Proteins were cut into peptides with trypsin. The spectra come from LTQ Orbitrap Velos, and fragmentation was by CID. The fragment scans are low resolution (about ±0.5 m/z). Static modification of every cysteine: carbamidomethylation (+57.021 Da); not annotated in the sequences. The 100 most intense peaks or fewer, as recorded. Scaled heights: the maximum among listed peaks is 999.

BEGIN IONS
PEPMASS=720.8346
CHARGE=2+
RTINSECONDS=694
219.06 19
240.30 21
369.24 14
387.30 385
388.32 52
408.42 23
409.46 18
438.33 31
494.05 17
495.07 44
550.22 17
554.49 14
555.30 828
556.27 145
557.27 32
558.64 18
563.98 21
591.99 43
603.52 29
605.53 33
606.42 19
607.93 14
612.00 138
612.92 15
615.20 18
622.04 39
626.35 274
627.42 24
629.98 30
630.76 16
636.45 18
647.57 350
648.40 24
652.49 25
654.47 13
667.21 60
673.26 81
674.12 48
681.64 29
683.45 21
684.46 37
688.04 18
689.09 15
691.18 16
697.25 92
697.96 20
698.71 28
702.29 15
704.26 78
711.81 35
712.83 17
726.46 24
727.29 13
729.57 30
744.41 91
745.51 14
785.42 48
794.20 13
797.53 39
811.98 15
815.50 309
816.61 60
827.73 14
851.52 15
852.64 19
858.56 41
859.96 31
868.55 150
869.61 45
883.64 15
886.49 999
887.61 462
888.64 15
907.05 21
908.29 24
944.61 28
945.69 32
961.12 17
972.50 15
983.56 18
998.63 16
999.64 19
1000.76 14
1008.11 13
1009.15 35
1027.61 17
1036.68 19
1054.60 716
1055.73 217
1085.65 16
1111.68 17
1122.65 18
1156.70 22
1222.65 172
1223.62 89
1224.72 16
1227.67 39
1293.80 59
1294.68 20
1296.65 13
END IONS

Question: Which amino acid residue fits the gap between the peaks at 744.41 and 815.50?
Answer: The gap comes to 71.09. The residue that fits is alanine (A), residue mass 71.04.

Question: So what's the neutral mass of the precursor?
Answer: Multiplying (m/z − 1.00728) by 2 gives a neutral mass of 1439.655 Da.

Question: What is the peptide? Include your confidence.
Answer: {"AAAAASDGEAAPAPAAE": 0.99}

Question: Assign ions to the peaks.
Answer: 387.30 = y4, 388.32 = y4 isotope, 555.30 = y6, 556.27 = y6 isotope, 626.35 = y7, 627.42 = y7 isotope, 697.25 = y8, 726.46 = b9-H2O, 727.29 = b9-H2O isotope, 744.41 = b9, 745.51 = b9 isotope, 797.53 = b10-H2O, 815.50 = b10, 816.61 = b10 isotope, 858.56 = a11, 868.55 = b11-H2O, 869.61 = b11-H2O isotope, 886.49 = b11, 887.61 = b11 isotope, 1054.60 = b13, 1055.73 = b13 isotope, 1156.70 = y13, 1222.65 = b15, 1223.62 = b15 isotope, 1227.67 = y14, 1293.80 = b16, 1294.68 = b16 isotope

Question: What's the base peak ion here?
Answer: The annotation at m/z 886.49 is b11, which stands for the first 11 residues (AAAAASDGEAA), charge 1+.

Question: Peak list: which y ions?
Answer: y4, y6, y7, y8, y13 and y14.

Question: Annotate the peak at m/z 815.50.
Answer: That peak, m/z 815.50, is b10: the first 10 residues (AAAAASDGEA), charge 1+.

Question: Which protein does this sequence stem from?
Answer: 40S_ribosomal_protein_S10_-_putative (LINF_360015600, A0A6L0Y1I8), residues 152 to 168.